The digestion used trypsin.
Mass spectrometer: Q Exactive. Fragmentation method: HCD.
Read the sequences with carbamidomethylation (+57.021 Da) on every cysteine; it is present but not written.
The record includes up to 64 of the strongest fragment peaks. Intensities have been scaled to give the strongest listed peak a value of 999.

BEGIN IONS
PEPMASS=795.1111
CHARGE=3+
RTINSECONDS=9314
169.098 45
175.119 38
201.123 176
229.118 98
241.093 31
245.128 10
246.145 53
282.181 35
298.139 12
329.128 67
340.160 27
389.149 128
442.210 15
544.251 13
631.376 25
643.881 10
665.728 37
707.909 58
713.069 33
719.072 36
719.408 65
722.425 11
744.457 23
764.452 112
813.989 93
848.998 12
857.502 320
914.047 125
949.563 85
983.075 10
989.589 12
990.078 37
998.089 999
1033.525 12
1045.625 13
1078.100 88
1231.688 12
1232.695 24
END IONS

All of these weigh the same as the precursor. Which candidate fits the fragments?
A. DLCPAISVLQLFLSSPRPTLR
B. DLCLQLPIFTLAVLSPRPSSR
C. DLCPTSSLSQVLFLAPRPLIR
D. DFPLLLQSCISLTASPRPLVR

DLCPAISVLQLFLSSPRPTLR, labeled A.

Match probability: 99%
Assigned peaks:
mz,ion
175.119,y1
643.881,y11++
707.909,y12++
764.452,y13++
813.989,y14++
857.502,y15++
914.047,y16++
949.563,y17++
998.089,y18++
665.728,y18+++
1078.100,y19++
719.072,y19+++
229.118,b2
389.149,b3
722.425,y6-NH3
201.123,a2
169.098,int(PA)
282.181,int(PAI)
329.128,int(CPA)
442.210,int(LCPA)
719.408,y19+++ isotope